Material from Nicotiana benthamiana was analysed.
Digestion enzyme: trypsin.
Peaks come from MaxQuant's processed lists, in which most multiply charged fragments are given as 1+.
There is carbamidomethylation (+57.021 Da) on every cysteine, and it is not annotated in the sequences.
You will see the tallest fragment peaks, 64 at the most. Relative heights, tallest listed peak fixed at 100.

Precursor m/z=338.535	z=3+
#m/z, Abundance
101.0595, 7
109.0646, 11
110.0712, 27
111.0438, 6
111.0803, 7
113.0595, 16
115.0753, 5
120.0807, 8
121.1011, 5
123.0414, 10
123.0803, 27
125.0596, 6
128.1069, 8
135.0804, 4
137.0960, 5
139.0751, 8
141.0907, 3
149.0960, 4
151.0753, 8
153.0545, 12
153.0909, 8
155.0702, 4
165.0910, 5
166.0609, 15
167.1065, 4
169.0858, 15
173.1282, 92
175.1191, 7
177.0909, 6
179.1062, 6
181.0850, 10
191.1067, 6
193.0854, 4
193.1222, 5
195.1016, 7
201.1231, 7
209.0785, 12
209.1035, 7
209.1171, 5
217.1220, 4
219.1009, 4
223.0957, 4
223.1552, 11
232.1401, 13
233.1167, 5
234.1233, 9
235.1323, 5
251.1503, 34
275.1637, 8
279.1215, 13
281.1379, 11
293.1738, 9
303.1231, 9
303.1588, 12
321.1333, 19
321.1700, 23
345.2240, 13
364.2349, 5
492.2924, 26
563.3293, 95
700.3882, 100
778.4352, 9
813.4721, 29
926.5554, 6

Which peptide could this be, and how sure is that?
SLLHAFIGR
P(correct): 0.99

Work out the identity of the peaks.
700.39 -> y6, 563.33 -> y5, 173.13 -> a2, 251.15 -> internal LH, 813.47 -> y7, 110.07 -> imm(H), 492.29 -> y4, 345.22 -> y3, 232.14 -> y2, 223.16 -> internal LH-CO, 120.08 -> imm(F), 175.12 -> y1, 201.12 -> b2, 209.10 -> internal HA, 926.56 -> y8, 364.23 -> internal LLH

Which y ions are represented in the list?
y1, y2, y3, y4, y5, y6, y7 and y8.

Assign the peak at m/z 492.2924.
What appears at m/z 492.2924 is y4, namely the last 4 residues (FIGR), charge 1+.